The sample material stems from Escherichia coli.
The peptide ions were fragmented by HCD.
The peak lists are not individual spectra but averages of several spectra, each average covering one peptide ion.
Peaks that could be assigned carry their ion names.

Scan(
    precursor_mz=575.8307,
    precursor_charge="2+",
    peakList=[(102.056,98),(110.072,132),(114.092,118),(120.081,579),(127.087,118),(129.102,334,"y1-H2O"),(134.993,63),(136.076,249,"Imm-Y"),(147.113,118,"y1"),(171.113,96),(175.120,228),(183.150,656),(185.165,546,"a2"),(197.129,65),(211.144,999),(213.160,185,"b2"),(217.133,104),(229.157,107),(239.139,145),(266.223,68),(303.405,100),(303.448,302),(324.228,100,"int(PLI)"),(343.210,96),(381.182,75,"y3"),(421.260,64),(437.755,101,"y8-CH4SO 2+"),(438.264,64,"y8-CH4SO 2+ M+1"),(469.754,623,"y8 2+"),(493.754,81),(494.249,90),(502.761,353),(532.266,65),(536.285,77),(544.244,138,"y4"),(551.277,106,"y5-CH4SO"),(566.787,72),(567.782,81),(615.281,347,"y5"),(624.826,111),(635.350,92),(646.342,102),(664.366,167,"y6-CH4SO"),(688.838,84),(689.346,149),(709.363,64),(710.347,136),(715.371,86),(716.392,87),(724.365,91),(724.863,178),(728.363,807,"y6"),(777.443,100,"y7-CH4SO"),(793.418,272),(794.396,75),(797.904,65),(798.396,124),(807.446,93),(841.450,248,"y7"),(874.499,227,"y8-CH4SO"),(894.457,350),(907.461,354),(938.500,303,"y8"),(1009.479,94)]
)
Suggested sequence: IVPLIAYM[Oxidation]SK
How sure: near certain
Protein match: Oxaloacetate tautomerase YcgM (ycgM, P76004); Organism: Escherichia coli